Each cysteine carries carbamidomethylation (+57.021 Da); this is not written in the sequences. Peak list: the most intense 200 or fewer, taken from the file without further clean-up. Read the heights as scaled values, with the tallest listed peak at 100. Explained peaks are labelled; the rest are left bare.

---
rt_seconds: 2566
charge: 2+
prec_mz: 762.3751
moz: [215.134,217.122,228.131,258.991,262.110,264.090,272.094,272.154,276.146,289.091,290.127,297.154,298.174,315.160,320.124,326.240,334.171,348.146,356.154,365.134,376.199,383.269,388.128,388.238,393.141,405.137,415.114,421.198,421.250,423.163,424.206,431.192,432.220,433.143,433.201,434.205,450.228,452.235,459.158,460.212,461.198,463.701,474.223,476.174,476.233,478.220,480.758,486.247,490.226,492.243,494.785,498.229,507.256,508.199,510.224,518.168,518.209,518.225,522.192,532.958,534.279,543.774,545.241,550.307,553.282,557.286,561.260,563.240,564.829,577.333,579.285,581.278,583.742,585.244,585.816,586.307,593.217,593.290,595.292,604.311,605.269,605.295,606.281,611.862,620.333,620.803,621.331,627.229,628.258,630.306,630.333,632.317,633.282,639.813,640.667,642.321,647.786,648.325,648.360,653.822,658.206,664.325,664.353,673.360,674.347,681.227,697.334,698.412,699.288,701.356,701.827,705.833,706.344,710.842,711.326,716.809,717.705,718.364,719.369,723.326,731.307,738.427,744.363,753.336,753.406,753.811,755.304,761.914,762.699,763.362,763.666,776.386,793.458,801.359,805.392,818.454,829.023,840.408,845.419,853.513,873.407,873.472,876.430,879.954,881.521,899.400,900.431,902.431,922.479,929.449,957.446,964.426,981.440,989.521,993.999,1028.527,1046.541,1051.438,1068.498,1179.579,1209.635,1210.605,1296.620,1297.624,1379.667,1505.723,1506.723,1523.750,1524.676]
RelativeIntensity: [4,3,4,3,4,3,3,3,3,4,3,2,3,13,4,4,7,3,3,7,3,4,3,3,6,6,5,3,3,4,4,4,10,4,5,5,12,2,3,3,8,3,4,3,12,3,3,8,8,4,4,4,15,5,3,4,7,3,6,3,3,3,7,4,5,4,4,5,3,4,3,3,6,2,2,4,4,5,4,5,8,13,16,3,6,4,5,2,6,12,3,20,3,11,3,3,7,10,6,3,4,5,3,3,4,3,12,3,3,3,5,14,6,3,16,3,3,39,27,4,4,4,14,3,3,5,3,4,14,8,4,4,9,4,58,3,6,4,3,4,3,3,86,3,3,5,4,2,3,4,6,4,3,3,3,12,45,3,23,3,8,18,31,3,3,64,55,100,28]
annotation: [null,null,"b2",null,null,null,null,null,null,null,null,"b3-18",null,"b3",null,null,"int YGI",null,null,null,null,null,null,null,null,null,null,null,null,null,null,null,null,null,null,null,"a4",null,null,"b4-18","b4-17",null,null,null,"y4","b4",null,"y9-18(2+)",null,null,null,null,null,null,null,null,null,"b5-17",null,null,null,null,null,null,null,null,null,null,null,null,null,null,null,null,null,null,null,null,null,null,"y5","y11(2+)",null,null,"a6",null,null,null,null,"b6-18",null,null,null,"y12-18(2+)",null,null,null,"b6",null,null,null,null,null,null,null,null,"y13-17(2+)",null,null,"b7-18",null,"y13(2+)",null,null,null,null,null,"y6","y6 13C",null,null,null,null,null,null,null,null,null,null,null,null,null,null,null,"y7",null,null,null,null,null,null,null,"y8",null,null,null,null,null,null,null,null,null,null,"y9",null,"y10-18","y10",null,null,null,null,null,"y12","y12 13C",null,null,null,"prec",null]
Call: LNSYGIASIEEAEK - very strong
Modifications: none
Formula: C66H106N16O25
Calculated mass: 1522.7515 Da
Error: -10.4 ppm
Matched intensity: 42%
Bond coverage: 10 of 13

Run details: The proteins were cleaved with trypsin.